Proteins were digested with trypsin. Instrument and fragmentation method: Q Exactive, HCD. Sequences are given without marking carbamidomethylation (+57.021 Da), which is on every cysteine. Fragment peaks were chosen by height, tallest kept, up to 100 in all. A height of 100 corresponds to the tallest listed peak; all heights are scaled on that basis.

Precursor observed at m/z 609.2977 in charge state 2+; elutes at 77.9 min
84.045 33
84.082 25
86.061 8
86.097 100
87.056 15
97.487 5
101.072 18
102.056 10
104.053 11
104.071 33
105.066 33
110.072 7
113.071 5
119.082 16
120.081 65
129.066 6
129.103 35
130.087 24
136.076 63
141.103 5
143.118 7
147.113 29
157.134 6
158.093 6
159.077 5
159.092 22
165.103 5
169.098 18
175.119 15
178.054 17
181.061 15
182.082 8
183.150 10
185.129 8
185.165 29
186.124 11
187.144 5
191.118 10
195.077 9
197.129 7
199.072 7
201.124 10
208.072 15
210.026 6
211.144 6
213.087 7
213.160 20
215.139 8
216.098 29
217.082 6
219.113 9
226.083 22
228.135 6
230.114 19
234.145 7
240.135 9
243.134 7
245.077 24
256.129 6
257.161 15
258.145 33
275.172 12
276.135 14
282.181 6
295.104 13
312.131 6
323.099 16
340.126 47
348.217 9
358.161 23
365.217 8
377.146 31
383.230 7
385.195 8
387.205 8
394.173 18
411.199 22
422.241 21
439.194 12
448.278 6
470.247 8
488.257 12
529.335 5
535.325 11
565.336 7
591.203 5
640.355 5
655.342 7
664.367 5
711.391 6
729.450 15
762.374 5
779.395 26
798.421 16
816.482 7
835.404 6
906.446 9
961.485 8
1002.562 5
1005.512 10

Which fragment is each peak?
{"147.113": "y1 +K", "275.172": "y2 +Q", "422.241": "y3 +F", "535.325": "y4 +L", "664.367": "y5 +E", "779.395": "y6 +D", "226.083": "b2 +[Gln->pyro-Glu]-QN", "340.126": "b3 +N", "439.194": "b4 +V", "129.103": "y1-H2O", "130.087": "y1-NH3", "257.161": "y2-H2O", "258.145": "y2-NH3", "762.374": "y6-NH3", "208.072": "b2-H2O", "323.099": "b3-NH3", "84.045": "a1", "312.131": "a3", "411.199": "a4", "358.161": "int. DEL", "84.082": "imm(K-NH3)", "86.097": "imm(L/I)", "87.056": "imm(N)", "101.072": "imm(Q)", "102.056": "imm(E)", "120.081": "imm(F)"}

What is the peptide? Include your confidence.
[Gln->pyro-Glu]-QNNVDELFQK
Estimated confidence: 99%

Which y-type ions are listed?
y1, y2, y3, y4, y5 and y6.